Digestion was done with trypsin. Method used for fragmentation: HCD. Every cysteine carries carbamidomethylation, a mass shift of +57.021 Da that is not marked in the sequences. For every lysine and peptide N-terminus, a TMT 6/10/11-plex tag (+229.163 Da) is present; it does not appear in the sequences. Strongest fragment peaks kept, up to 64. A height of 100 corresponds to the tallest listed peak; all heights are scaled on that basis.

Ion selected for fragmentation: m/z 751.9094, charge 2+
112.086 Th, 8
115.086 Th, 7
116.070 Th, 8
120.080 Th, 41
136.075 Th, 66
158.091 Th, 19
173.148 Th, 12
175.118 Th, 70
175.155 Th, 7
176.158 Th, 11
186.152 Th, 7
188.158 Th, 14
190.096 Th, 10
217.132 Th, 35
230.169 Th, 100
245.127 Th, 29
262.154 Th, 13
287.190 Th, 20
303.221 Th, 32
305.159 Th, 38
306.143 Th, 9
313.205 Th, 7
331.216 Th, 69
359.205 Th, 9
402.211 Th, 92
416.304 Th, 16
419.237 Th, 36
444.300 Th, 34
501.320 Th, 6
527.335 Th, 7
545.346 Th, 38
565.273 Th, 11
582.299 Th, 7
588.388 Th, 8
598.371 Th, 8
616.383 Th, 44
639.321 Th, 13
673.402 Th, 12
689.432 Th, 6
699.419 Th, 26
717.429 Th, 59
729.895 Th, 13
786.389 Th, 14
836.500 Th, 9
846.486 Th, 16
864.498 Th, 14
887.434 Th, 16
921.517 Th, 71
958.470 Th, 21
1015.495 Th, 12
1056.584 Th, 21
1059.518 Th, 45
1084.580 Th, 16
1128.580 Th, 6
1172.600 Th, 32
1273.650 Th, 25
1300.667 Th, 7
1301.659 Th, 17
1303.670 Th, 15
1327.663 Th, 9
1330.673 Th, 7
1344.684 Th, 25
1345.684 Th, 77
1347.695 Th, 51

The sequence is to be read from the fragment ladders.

The precursor ion (m/z 751.9094, charge 2+) has a neutral mass of 1501.804 Da.

With water plus a proton (19.018) as the starting point, the y ladder from the C-terminus reads:
y1 175.118: +156.100 = R
y3 419.237: +244.119 = possibly F + P, or L/I + M
y4 582.299: +163.062 = Y
y5 639.321: +57.022 = G
y6 786.389: +147.068 = F
y7 887.434: +101.045 = T
y8 958.470: +71.036 = A
y9 1059.518: +101.048 = T
y10 1172.600: +113.082 = L/I
Beyond the last y ion, up to the whole peptide (MH+): 330.21 = T with the terminal +229.16

For the b series, read from the N-terminus and start from a proton (1.007):
b1 331.216: +330.209 = T with the terminal +229.16
b2 444.300: +113.084 = L/I
b3 545.346: +101.046 = T
b4 616.383: +71.037 = A
b5 717.429: +101.046 = T
b6 864.498: +147.069 = F
b7 921.517: +57.019 = G
b8 1084.580: +163.063 = Y
Last b -> MH+ - H2O (whole peptide): 400.22 = a gap, left open

Partial sequence: TLTATFGY<244.119>R. Each L may be isoleucine.

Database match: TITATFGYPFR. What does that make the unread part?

244.119 = PF (calculated 244.121)
Its calculated mass is 1501.813 Da, and the precursor gives 1501.804.

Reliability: 99%
Peak identities: imm R-NH3 (112.09), imm F (120.08), imm Y (136.08), y1-NH3 (158.09), y1 (175.12), int. PF-CO (217.13), tag ion (230.17), int. PF (245.13), a1 (303.22), y2-NH3 (305.16), int. TFG (306.14), b1 (331.22), y3-NH3 (402.21), a2 (416.30), y3 (419.24), b2 (444.30), b3-H2O (527.34), b3 (545.35), y4-NH3 (565.27), y4 (582.30), a4 (588.39), b4-H2O (598.37), b4 (616.38), y5 (639.32), a5 (689.43), b5-H2O (699.42), b5 (717.43), y6 (786.39), a6 (836.50), b6-H2O (846.49), b6 (864.50), y7 (887.43), b7 (921.52), y8 (958.47), a8 (1056.58), y9 (1059.52), b8 (1084.58), y10 (1172.60)